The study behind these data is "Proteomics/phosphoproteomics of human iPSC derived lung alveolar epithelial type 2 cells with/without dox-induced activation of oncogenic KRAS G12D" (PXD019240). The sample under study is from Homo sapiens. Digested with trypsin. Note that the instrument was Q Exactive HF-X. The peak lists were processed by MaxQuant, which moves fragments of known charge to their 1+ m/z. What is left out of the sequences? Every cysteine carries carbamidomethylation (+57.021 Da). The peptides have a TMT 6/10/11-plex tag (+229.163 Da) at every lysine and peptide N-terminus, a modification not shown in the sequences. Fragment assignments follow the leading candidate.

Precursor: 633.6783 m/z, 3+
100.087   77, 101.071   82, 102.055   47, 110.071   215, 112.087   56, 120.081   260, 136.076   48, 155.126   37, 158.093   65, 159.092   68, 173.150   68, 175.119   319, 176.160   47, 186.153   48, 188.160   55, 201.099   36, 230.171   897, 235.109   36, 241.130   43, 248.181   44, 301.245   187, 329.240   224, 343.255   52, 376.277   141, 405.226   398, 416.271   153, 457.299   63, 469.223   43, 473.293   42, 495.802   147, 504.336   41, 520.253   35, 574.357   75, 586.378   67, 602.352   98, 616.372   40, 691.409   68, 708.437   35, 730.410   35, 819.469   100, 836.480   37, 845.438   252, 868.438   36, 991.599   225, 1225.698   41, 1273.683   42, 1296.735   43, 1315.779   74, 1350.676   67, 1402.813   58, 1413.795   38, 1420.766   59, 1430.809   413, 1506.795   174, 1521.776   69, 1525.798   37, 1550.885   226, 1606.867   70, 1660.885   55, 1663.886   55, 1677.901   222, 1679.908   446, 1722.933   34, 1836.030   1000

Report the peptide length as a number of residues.
11 residues long.

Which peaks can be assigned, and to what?
230.171 (tag ion), 1430.809 (b8), 405.226 (y3-CH4SO), 175.119 (y1), 120.081 (imm F), 845.438 (b5), 329.240 (b1), 301.245 (a1), 1506.795 (y10-CH4SO), 416.271 (b2), 602.352 (b3), 101.071 (imm Q), 574.357 (a3), 1315.779 (b7), 159.092 (imm W), 586.378 (internal DLK), 158.093 (y1-NH3), 1402.813 (a8), 112.087 (imm R-NH3), 469.223 (y3), 520.253 (y4-CH4SO), 730.410 (b4)

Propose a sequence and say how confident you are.
* VSWQDLKDFM[+15.9949]R	almost certain

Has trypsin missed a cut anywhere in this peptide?
1 found, after K7.

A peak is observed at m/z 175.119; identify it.
Ion: y1. m/z: 175.119. Corresponds to the last residue (R), charge 1+.

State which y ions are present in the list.
y1 and y3.

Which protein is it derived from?
Serine/arginine-rich splicing factor 5 (SRSF5, Q13243), residues 119 to 129.